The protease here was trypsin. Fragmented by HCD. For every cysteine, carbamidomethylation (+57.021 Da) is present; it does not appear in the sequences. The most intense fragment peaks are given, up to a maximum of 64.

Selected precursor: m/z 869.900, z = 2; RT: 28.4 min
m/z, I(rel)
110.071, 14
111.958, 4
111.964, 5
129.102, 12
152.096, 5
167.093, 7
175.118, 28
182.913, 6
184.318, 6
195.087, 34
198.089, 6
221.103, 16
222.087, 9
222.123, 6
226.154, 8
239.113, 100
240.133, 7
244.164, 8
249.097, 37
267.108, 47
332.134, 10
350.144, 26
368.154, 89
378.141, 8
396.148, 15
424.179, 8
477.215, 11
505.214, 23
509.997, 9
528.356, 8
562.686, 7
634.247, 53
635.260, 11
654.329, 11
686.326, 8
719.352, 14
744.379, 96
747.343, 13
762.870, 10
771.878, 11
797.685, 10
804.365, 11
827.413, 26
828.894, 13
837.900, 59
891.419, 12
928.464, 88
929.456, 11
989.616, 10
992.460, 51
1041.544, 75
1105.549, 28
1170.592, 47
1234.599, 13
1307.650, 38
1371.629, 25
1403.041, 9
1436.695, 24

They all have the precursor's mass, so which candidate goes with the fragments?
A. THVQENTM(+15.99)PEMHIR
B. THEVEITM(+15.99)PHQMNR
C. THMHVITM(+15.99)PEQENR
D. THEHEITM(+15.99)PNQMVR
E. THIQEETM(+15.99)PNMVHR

Choice D (THEHEITM(+15.99)PNQMVR). In terms of matched b and y ions, the counts are 2 for A, 5 for B, 3 for C, 13 for D and 2 for E.

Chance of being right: 0.98
What each peak is: 175.118 -> y1, 744.379 -> y6, 891.419 -> y7, 992.460 -> y8, 1105.549 -> y9, 1234.599 -> y10, 1371.629 -> y11, 686.326 -> y11++, 239.113 -> b2, 368.154 -> b3, 505.214 -> b4, 634.247 -> b5, 747.343 -> b6, 827.413 -> y7-CH4SO, 928.464 -> y8-CH4SO, 1041.544 -> y9-CH4SO, 1170.592 -> y10-CH4SO, 1307.650 -> y11-CH4SO, 654.329 -> y11-CH4SO++, 1436.695 -> y12-CH4SO, 221.103 -> b2-H2O, 350.144 -> b3-H2O, 837.900 -> precursor-CH4SO++, 249.097 -> internal-HE-H2O, 267.108 -> internal-HE, 378.141 -> internal-EHE-H2O, 396.148 -> internal-EHE, 110.071 -> imm. H